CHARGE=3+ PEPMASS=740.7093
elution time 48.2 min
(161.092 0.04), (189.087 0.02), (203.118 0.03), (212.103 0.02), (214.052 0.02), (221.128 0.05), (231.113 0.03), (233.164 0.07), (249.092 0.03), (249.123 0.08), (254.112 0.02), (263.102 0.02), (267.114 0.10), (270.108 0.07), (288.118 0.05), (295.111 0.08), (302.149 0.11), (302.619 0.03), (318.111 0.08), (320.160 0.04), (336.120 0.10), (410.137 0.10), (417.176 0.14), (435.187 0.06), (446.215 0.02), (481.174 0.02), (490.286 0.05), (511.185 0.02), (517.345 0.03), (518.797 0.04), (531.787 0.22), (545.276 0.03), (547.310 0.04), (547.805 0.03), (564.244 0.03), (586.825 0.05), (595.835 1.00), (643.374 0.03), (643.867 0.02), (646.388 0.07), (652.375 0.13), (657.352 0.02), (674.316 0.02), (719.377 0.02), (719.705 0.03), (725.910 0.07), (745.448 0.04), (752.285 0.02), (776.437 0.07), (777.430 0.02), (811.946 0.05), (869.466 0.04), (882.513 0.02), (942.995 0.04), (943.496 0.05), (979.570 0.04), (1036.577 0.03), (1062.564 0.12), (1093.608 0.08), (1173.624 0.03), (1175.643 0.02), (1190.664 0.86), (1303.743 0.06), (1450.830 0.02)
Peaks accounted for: y4 517.345 | y5 646.388 | y6 745.448 | y7 882.513 | y8 979.570 | y8++ 490.286 | y9 1036.577 | y9++ 518.797 | y10 1093.608 | y10++ 547.310 | y11 1190.664 | y11++ 595.835 | y12 1303.743 | y12++ 652.375 | y13 1450.830 | y13++ 725.910 | y14++ 776.437 | y15++ 811.946 | y16++ 869.466 | y17++ 942.995 | b2 189.087 | b3 336.120 | y11-NH3 1173.624 | y11-H2O++ 586.825 | y12-H2O++ 643.374 | y12-NH3++ 643.867 | b3-H2O 318.111 | b7-H2O 752.285 | a2 161.092 | precursor-CH4SO+++ 719.377 | int. PGG 212.103 | int. TF-CO 221.128 | int. TF-H2O 231.113 | int. TF 249.123 | int. FD 263.102 | int. M(ox)F-CO 267.114 | int. DAT-H2O 270.108 | int. DAT 288.118 | int. M(ox)F 295.111 | int. ATF-H2O 302.149 | int. ATF 320.160 | int. M(ox)FD 410.137 | int. FDAT 435.187 | int. PGGPH 446.215 | int. M(ox)FDA 481.174 | int. TM(ox)FD 511.185 | precursor-CH4SO+++ M+1 719.705 | y17++ M+1 943.496
Candidate: STM(ox)FDATFIPGGPHVETLRK (99%)
Modified residues: oxidation on M3 | Molecular formula: C99H154N26O30S | Backbone bonds with an ion: 15 of 19 | Species: Aspergillus brasiliensis | Measured neutral mass: 2219.106 Da | Stretches of unproven order: S1-T2, T17-K20

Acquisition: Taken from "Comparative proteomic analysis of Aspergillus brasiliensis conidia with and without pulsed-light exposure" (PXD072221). The sample analysed here came from Aspergillus brasiliensis CBS 101740. Conditions of this sample: strain: CBS 101740; material: conidia; treatment: untreated control; dose: 0 J/cm2. Proteins were cut into peptides with trypsin. Note that the instrument was Q Exactive HF.